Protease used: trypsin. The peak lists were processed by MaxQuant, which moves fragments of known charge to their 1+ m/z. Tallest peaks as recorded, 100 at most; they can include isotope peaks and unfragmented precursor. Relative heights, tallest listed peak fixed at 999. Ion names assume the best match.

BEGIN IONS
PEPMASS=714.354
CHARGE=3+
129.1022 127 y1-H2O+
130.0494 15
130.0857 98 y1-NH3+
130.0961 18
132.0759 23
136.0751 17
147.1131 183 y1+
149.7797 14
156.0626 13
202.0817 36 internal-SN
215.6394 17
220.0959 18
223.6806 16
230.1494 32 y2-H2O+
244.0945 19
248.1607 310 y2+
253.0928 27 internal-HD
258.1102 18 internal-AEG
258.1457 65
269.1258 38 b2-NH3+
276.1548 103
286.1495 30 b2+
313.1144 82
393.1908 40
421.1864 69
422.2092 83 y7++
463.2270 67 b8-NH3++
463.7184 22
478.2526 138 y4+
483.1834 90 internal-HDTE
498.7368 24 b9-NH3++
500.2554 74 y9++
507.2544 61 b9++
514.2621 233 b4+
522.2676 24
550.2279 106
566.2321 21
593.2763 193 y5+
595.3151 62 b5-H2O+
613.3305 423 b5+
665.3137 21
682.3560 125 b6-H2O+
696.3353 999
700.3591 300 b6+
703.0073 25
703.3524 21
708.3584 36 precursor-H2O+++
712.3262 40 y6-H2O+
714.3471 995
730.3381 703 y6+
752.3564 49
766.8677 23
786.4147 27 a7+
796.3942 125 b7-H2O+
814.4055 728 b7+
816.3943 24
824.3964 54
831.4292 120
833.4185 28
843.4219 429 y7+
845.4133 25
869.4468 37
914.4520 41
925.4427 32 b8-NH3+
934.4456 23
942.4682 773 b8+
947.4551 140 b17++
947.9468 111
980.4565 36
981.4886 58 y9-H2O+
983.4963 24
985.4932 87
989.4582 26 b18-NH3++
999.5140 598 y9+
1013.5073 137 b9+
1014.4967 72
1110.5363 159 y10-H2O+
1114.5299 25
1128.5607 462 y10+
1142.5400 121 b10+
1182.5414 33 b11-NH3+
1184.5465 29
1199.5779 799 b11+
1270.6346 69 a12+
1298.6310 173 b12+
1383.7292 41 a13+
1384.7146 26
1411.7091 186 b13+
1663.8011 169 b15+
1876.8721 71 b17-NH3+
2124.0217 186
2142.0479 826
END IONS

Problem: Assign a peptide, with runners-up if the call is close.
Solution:
  ERVEVSNQAEGVLHDTETK, 0.99

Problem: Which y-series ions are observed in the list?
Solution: y1, y2, y4, y5, y6, y7, y9 and y10.